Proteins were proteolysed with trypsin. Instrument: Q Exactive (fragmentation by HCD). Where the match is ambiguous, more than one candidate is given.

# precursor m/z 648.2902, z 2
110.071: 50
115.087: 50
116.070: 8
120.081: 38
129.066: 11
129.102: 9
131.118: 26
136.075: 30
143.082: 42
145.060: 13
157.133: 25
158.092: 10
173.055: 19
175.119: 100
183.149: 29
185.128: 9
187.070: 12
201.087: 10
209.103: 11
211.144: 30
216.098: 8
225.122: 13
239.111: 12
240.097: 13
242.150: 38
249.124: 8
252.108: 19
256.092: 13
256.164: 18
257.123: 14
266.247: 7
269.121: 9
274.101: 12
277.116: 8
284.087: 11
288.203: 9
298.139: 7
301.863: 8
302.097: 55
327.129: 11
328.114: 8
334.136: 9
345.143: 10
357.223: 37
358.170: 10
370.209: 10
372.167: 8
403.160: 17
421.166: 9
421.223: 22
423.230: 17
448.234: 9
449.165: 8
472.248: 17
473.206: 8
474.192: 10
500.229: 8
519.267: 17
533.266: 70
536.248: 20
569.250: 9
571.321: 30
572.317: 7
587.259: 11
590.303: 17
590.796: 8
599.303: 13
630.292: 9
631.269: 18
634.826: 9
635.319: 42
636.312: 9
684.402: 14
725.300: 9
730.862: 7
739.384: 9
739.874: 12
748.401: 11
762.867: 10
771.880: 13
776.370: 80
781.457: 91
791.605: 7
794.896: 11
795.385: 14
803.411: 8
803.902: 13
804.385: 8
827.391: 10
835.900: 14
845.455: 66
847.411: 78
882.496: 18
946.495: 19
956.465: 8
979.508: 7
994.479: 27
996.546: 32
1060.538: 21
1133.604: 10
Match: N[+0.9840]GEFAEGAAC[+57.0215]LR - very strong, 98%
Modified residues: deamidation on N1 and carbamidomethylation on C10 | Calculated mass: 1294.5612 Da | Intensity explained: 27% | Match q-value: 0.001 | Observed mass: 1294.566 Da | Residues the ladder does not order: N1-G2, E6-G7
Fragment matches: y1 (175.119); y2 (288.203); y3 (448.234); y4 (519.267); y5 (590.303); y7 (776.370); y8 (847.411); y9 (994.479); b2 (173.055); b3 (302.097); b4 (449.165); y1-NH3 (158.092); y6-NH3 (630.292); b3-H2O (284.087); a2 (145.060); a3 (274.101); int. GEF (334.136); imm F (120.081)